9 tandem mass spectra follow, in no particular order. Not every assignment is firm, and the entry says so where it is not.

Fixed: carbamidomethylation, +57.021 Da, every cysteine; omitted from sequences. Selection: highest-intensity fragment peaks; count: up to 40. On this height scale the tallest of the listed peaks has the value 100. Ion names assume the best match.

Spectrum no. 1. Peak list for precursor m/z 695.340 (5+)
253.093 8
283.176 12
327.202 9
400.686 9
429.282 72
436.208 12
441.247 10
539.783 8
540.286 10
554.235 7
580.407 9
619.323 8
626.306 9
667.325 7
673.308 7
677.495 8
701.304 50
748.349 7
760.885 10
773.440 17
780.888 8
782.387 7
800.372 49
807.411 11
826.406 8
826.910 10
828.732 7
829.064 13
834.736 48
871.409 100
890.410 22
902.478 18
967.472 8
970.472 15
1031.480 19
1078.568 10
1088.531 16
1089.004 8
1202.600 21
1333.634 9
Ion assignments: 429.28 [y(4)]; 773.44 [y(7) +CAI]; 902.48 [y(8) +E]; 1202.60 [y(10) +NW]; 1333.63 [y(11) +M]; 667.33 [y(11)²⁺]; 780.89 [y(13)²⁺ +NL]; 1031.48 [y(18)²⁺]; 834.74 [y(22)³⁺]; 253.09 [b(2) +DH]; 554.24 [b(5) +PFG]; 701.30 [b(6) +F]; 800.37 [b(7) +V]; 400.69 [b(7)²⁺]; 871.41 [b(8) +A]; 436.21 [b(8)²⁺]; 970.47 [b(9) +V]; 673.31 [a(6)]; 283.18 [internal PGK]; 327.20 [internal PTK]; 441.25 [internal PTKN]; 619.32 [internal PFGFVA]
Assignment: DHPFGFVAVPTKNPDGTMNLMNWECAIPGKK via the M+1 peak
ID confidence: low
Other candidates: DHPFGFVAVPTKN(deam)PDGTMNLMNWECAIPGKK, very low
Protein's organism: Homo sapiens | Observed mass: 3471.664 Da (M+1 peak)

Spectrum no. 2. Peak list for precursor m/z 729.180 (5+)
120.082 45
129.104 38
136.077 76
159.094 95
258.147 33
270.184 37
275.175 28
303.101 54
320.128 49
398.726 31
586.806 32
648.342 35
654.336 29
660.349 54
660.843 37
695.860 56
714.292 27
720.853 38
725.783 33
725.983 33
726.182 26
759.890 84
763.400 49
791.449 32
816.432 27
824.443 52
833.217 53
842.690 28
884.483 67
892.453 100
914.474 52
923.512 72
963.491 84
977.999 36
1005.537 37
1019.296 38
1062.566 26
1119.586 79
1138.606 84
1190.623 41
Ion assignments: 275.18 [y(2) +QK]; 791.45 [y(14)²⁺]; 884.48 [y(16)²⁺ +GE]; 1005.54 [y(18)²⁺ +NQ]; 258.15 [b(2) +KE]; 586.81 [b(11)²⁺]; 695.86 [b(13)²⁺ +FA]; 759.89 [b(14)²⁺ +Q]; 816.43 [b(15)²⁺ +L]; 129.10 [y(1)-H2O]; 120.08 [imm(F)]
Assignment: KEESSPSRSALFAQLNQGEAITKGLRHVTDDQK via the M+1 peak
ID confidence: low
Other candidates: KEESSPSRSALFAQLNQ(deam)GEAITKGLRHVTDDQK, very low; KEESSPSRSALFAQLN(deam)QGEAITKGLRHVTDDQK, very low
Protein's organism: Homo sapiens | Observed mass: 3640.864 Da (M+1 peak)

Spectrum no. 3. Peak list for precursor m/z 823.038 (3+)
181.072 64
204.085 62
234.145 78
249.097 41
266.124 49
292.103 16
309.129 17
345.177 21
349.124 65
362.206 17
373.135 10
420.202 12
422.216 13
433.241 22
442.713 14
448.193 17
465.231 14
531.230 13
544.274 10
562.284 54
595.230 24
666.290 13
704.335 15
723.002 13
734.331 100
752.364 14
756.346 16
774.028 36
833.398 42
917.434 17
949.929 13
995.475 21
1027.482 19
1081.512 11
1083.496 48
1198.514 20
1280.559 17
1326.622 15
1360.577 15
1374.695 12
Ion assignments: 234.15 [y(2) +SK]; 362.21 [y(3) +Q]; 433.24 [y(4) +A]; 562.28 [y(5) +E]; 734.33 [y(7) +GD]; 833.40 [y(8) +V]; 181.07 [b(1) +(carb)-H]; 309.13 [b(2) +Q]; 345.18 [y(3)-NH3]; 544.27 [y(5)-H2O]; 292.10 [b(2)-NH3]; 349.12 [b(3)-NH3]; 448.19 [b(4)-NH3]; 373.14 [internal GDEA]
Assignment: (carb)-HQGVMVGMGQKDCYVGDEAQSK
ID confidence: fairly high
Modifications: carbamylation on the N-terminus | Protein's organism: Homo sapiens | Observed mass: 2466.092 Da

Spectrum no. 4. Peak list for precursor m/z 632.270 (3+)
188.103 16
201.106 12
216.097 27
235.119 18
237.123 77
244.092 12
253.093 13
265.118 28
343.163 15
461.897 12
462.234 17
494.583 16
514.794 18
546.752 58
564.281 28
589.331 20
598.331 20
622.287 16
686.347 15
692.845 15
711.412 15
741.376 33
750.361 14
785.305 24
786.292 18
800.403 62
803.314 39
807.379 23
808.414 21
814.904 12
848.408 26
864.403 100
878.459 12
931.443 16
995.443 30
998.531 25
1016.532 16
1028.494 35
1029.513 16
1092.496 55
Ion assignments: 564.28 [y(4)]; 750.36 [y(5) +W]; 807.38 [y(6) +G]; 864.40 [y(7) +G]; 995.44 [y(8) +M]; 1092.50 [y(9) +P]; 546.75 [y(9)²⁺]; 216.10 [b(2) +NT]; 803.31 [b(7)]; 800.40 [y(7)-CH4SO]; 931.44 [y(8)-CH4SO]; 1028.49 [y(9)-CH4SO]; 785.31 [b(7)-H2O]; 786.29 [b(7)-NH3]; 188.10 [a(2)]; 244.09 [internal QD]
Assignment: NTSEQDQPMGGWEM(ox)IR
ID confidence: fairly high
Modifications: oxidation on M14 | Protein's organism: Homo sapiens | Observed mass: 1893.788 Da

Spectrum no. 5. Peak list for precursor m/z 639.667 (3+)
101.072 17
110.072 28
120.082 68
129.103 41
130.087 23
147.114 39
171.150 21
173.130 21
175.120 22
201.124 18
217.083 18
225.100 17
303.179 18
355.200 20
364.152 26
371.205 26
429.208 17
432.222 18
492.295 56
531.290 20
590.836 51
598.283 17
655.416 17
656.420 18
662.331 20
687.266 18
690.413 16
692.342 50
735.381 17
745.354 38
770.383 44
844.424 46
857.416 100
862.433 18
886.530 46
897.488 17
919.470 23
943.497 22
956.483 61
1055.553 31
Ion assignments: 147.11 [y(1) +K]; 371.21 [y(3) +SH]; 770.38 [y(7)]; 857.42 [y(8) +S]; 429.21 [y(8)²⁺]; 956.48 [y(9) +V]; 1055.55 [y(10) +V]; 862.43 [b(8)]; 129.10 [y(1)-H2O]; 130.09 [y(1)-NH3]; 598.28 [b(6)-H2O]; 745.35 [b(7)-H2O]; 844.42 [b(8)-H2O]; 943.50 [b(9)-H2O]; 101.07 [a(1)]; 173.13 [internal LS-CO]; 201.12 [internal LS]; 217.08 [internal SE]; 225.10 [internal SH]; 364.15 [internal SEF]; 110.07 [imm(H)]; 120.08 [imm(F)]
Assignment: QGTLSEFVVVSGNEVSHK
ID confidence: fairly high
Modifications: none | Protein's organism: Homo sapiens | Observed mass: 1915.979 Da
Looks chimeric with: EGHQVALLSGEMMVEQR, charge 3, m/z 638.65; its peaks: 175.12 [y(1)]; 303.18 [y(2)]; 432.22 [y(3)]; 531.29 [y(4)]; 662.33 [y(5)]; 735.38 [b(7)]

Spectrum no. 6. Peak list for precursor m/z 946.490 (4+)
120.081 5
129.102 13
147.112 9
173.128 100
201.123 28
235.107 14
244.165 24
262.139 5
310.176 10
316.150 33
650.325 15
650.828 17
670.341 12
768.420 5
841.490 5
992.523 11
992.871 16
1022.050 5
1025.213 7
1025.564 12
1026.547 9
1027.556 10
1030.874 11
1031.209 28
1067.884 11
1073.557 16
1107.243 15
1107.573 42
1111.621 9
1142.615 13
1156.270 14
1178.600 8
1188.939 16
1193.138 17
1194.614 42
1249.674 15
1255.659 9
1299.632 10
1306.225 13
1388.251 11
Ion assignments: 147.11 [y(1) +K]; 244.17 [y(2) +P]; 670.34 [y(6)]; 1025.56 [y(9) +LNK]; 1142.62 [y(20)²⁺]; 1193.14 [y(21)²⁺ +T]; 1249.67 [y(22)²⁺ +L]; 1306.23 [y(23)²⁺ +L]; 992.52 [y(26)³⁺ +SNY]; 1030.87 [y(27)³⁺ +D]; 1073.56 [y(28)³⁺ +Q]; 1107.24 [y(29)³⁺ +T]; 1156.27 [y(30)³⁺ +F]; 1194.61 [y(31)³⁺ +D]; 201.12 [b(2) +TV]; 316.15 [b(3) +D]; 129.10 [y(1)-H2O]; 173.13 [a(2)]; 120.08 [imm(F)]; 1031.21 [y(27)³⁺ iso1]; 1107.57 [y(29)³⁺ iso1]
Assignment: TVDFTQDSNYLLTGGQDKLLRIYDLNKPEAEPK via the M+1 peak
ID confidence: fairly high
Modifications: none | Protein's organism: Homo sapiens | Observed mass: 3781.931 Da (M+1 peak)

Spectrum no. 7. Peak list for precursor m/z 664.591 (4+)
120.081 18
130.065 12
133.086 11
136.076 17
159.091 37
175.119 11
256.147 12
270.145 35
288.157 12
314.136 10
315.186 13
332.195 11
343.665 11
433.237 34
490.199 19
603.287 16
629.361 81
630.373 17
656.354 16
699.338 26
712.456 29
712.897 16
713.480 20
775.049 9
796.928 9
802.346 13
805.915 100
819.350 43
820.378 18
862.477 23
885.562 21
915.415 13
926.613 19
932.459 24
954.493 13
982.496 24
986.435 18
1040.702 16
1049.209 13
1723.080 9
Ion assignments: 332.20 [y(3) +QGK]; 433.24 [y(4) +T]; 629.36 [y(6) +PV]; 315.19 [y(6)²⁺]; 656.35 [y(11)²⁺]; 712.90 [y(12)²⁺ +L]; 805.92 [y(14)²⁺ +GE]; 862.48 [y(15)²⁺ +L]; 490.20 [b(4)]; 603.29 [b(5) +L]; 819.35 [b(7) +TD]; 932.46 [b(8) +L]; 796.93 [y(14)-H2O²⁺]; 802.35 [b(7)-NH3]; 915.42 [b(8)-NH3]; 159.09 [imm(W)]
Assignment: IDM(ox)NLTDLLGELQRDPWPVTQGK
ID confidence: fairly high
Modifications: oxidation on M3 | Protein's organism: Homo sapiens | Observed mass: 2654.335 Da

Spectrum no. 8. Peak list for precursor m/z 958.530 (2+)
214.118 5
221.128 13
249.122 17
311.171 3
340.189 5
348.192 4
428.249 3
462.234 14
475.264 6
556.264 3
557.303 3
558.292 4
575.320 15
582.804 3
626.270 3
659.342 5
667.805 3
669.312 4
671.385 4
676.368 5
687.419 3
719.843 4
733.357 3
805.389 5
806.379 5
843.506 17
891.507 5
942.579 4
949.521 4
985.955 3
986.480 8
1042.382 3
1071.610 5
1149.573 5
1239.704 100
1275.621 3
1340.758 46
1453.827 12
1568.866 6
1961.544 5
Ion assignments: 475.26 [y(4)]; 687.42 [y(6) +LV]; 843.51 [y(8) +GV]; 942.58 [y(9) +V]; 1071.61 [y(10) +E]; 1239.70 [y(12) +PA]; 1340.76 [y(13) +T]; 1453.83 [y(14) +I]; 249.12 [b(2) +TF]; 348.19 [b(3) +V]; 462.23 [b(4) +N]; 575.32 [b(5) +I]; 676.37 [b(6) +T]; 557.30 [b(5)-H2O]; 558.29 [b(5)-NH3]; 659.34 [b(6)-NH3]; 221.13 [a(2)]; 949.52 [parent-NH3²⁺]; 214.12 [internal VN]; 428.25 [internal VNIT]
Assignment: TFVNITPAEVGVLVGKDR via the M+1 peak
ID confidence: fairly high
Modifications: none | Protein's organism: Homo sapiens | Observed mass: 1915.045 Da (M+1 peak)

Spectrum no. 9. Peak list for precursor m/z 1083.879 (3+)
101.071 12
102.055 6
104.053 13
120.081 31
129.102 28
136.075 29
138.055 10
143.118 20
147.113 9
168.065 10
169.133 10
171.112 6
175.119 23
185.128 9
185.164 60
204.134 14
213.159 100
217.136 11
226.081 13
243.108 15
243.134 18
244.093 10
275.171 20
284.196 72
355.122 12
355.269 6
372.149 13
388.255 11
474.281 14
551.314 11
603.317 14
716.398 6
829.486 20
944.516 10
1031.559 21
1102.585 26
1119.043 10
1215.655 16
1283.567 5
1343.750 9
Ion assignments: 175.12 [y(1) +R]; 474.28 [y(3) +WI]; 603.32 [y(4) +E]; 716.40 [y(5) +L]; 829.49 [y(6) +L]; 944.52 [y(7) +D]; 1031.56 [y(8) +S]; 1102.59 [y(9) +A]; 1215.66 [y(10) +L]; 1343.75 [y(11) +K]; 213.16 [b(2) +VL]; 284.20 [b(3) +A]; 185.16 [a(2)]; 143.12 [internal AV-CO]; 171.11 [internal AV]; 185.13 [internal LA]; 226.08 [internal EN-H2O]; 243.11 [internal NQ]; 243.13 [internal LE]; 244.09 [internal EN]; 372.15 [internal NQE]; 101.07 [imm(Q)]; 102.06 [imm(E)]; 104.05 [imm(M)]; 136.08 [imm(Y)]
Assignment: VLAVNQENEQLMEDYEKLASDLLEWIR via the M+1 peak
ID confidence: medium
Observed mass: 3248.615 Da (M+1 peak)

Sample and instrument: The sample originates from Homo sapiens. Digest: trypsin. The fragments were produced by HCD.